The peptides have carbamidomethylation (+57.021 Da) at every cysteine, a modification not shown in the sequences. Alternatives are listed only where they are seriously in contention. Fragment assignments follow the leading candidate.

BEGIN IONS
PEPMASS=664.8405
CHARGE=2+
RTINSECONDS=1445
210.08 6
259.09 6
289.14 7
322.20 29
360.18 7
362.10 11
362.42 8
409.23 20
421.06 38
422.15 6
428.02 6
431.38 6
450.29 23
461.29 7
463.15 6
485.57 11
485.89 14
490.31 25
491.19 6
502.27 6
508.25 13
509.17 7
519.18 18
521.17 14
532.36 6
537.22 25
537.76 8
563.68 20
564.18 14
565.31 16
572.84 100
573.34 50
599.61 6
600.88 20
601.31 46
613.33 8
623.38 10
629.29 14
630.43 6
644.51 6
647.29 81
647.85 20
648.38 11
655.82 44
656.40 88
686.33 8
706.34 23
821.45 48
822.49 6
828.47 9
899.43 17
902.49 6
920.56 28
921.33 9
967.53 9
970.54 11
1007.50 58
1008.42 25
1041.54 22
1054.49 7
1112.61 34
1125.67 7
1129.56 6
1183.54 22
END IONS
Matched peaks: b3 (322.20); y4 (362.10); b4 (409.23); y5 (461.29); b5-H2O (490.31); b5-H2O iso1 (491.19); b5 (508.25); y6 (532.36); y12 2+ (572.84); b6 (623.38); precursor-H2O 2+ (655.82); y8 (706.34); y9 (821.45); y9 iso1 (822.49); y10-H2O (902.49); y10 (920.56); b10 (967.53); y11 (1007.50); y11 iso1 (1008.42); b11 (1054.49); b12 (1125.67)
Best match: LAHSVDSSAVSAGK
How sure: 99%
Mods: none
Molecular formula: C55H93N17O21
Error: -5.1 ppm
Matched intensity: 39%
Cleavages seen: 10 of 13
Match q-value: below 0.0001
Source protein: Anoctamin (AB1Y20_020279, A0AB34JU82)
Protein positions: 1108-1121
Measured neutral mass: 1327.666 Da

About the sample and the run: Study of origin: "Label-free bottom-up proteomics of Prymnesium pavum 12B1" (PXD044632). Species sampled: Prymnesium parvum. Sample conditions: strain: 12B1; material: lyophilized cell pellet; extract: tryptic peptides (urea/SDS lysate). Protein cleavage by trypsin. The mass spectrometer used was Orbitrap Fusion, with CID as the fragmentation method. Fragment m/z values are accurate only to about 0.5.